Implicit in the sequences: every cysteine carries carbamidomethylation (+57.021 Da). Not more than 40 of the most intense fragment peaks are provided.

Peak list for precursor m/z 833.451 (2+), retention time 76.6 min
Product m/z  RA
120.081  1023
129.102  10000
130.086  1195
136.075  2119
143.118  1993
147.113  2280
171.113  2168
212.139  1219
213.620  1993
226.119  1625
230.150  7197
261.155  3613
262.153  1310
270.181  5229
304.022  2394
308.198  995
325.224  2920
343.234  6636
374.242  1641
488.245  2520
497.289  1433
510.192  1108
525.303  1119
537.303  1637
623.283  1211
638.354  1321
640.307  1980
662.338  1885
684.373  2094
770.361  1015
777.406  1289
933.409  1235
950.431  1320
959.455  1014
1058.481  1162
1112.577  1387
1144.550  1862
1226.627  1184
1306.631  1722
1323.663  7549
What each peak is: 147.113 [y1] | 261.155 [y2] | 374.242 [y3] | 537.303 [y4] | 684.373 [y5] | 1112.577 [y9] | 1226.627 [y10] | 1323.663 [y11] | 662.338 [y11 2+] | 230.150 [b2] | 343.234 [b3] | 129.102 [y1-H2O] | 130.086 [y1-NH3] | 1306.631 [y11-NH3] | 212.139 [b2-H2O] | 325.224 [b3-H2O] | 640.307 [int(PNSNNI)] | 120.081 [immonium F] | 136.075 [immonium Y]
Best match: TKLPNSNNIFYLNK
Est. probability: 0.99
Lower-ranked matches: -
PTMs: none
Calculated monoisotopic mass: 1664.8886 Da
Intensity explained: 63%
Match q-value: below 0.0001
Taxon: Helicobacter cinaedi
Observed mass: 1664.887 Da

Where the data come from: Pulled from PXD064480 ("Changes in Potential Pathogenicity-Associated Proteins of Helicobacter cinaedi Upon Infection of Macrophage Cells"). Organism: Helicobacter cinaedi CCUG 18818 = ATCC BAA-847. Experimental condition: strain: ATCC BAA-847. The peptides come from proteins digested with trypsin. Measured on Q Exactive HF.